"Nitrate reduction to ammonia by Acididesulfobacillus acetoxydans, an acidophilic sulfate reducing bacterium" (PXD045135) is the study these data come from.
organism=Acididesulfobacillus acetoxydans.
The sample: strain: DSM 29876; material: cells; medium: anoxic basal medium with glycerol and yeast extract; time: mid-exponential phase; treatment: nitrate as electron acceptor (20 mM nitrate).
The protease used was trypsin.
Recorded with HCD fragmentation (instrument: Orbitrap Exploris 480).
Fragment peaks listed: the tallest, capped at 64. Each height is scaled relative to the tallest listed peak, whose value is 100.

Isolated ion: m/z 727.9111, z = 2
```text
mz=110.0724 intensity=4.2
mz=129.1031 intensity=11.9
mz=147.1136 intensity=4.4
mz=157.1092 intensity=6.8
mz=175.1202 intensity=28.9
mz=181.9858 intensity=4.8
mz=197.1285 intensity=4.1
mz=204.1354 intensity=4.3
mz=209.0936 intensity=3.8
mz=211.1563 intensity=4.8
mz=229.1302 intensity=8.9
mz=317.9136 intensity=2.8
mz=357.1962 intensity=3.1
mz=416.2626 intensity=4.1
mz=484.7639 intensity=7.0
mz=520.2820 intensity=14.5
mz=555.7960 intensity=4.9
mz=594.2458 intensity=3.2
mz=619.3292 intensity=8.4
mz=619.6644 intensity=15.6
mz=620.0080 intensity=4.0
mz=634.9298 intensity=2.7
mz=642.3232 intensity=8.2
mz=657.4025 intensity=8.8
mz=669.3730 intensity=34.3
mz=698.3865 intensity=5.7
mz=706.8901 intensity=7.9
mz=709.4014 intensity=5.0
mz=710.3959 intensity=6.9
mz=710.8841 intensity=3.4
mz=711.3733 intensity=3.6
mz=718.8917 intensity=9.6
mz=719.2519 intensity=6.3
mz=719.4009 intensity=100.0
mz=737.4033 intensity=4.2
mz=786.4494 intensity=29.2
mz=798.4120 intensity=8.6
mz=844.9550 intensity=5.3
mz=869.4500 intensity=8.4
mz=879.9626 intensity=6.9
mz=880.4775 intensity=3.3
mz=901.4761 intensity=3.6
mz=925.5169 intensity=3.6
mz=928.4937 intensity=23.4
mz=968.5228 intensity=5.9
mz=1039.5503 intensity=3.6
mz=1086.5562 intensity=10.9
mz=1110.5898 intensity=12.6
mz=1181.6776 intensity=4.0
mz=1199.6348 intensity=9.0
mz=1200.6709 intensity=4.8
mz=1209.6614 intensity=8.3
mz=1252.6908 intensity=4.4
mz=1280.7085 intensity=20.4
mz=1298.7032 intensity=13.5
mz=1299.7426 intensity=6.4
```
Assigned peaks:
  157.1092 y1-H2O
  175.1202 y1
  229.1302 y2-NH3
  416.2626 y4
  484.7639 b9++
  520.2820 b10++
  555.7960 b11++
  657.4025 y7
  669.3730 b6
  718.8917 parent-H2O++
  719.4009 parent-NH3++
  786.4494 y8
  798.4120 b7
  869.4500 b8
  901.4761 y9
  968.5228 b9
  1039.5503 b10
  1086.5562 y11
  1110.5898 b11
  1199.6348 y12
  1209.6614 b12
  1280.7085 b13
  1298.7032 y13
Proposed sequence: RVIGQDEAVAAVAR, probability 0.99
Modified residues: none; Chemical formula: C61H107N21O20; Calculated monoisotopic mass: 1453.8001 Da; Intensity explained: 65%; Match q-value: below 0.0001; Measured neutral mass: 1453.808 Da